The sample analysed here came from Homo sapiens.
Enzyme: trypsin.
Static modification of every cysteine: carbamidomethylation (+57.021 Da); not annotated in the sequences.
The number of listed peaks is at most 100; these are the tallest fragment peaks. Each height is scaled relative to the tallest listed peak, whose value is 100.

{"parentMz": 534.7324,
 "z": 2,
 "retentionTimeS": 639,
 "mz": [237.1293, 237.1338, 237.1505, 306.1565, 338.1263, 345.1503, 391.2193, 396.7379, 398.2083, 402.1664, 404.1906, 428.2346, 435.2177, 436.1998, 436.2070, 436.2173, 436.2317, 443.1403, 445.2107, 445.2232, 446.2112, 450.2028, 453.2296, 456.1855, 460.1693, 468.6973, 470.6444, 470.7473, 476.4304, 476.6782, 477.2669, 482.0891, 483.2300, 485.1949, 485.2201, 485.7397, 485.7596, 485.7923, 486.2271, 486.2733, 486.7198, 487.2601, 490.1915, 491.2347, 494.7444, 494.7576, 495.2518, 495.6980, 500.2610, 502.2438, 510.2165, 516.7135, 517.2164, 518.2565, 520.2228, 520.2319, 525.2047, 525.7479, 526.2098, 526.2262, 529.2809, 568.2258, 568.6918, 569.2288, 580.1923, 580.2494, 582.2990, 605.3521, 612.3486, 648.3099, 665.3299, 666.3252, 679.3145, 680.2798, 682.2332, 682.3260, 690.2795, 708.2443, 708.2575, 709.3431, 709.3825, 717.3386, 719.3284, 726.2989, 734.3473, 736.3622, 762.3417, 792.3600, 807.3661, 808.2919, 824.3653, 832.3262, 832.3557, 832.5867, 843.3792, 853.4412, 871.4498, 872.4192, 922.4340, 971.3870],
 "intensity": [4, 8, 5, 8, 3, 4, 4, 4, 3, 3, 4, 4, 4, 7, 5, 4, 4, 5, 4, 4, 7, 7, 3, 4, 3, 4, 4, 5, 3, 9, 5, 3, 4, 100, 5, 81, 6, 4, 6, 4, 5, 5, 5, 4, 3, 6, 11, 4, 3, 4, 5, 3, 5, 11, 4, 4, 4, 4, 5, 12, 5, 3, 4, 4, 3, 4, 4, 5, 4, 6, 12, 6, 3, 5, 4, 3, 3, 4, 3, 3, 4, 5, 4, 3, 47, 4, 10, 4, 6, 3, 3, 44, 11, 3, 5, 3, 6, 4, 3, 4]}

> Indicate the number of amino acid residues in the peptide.
8 residues in total.

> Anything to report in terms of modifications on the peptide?
Yes, modified as follows: phosphorylation on S3.

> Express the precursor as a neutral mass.
The value is 1067.450 Da, the product of (m/z − 1.00728) and 2.

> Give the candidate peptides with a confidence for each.
VHS[Phospho]FQQDK, 99%

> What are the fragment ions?
m/z 237.13: b2
m/z 306.16: b3-H3PO4
m/z 404.19: internal FQQ
m/z 436.21: y7-H3PO4^2+
m/z 453.23: b4-H3PO4
m/z 476.68: y7-NH3^2+
m/z 485.19: y7^2+
m/z 485.74: prec-H3PO4^2+
m/z 518.26: y4
m/z 526.21: prec-NH3^2+
m/z 580.19: internal HS[Phospho]FQ
m/z 648.31: y5-NH3
m/z 665.33: y5
m/z 709.34: b6-H3PO4
m/z 734.35: y6-H3PO4
m/z 824.37: b7-H3PO4
m/z 832.33: y6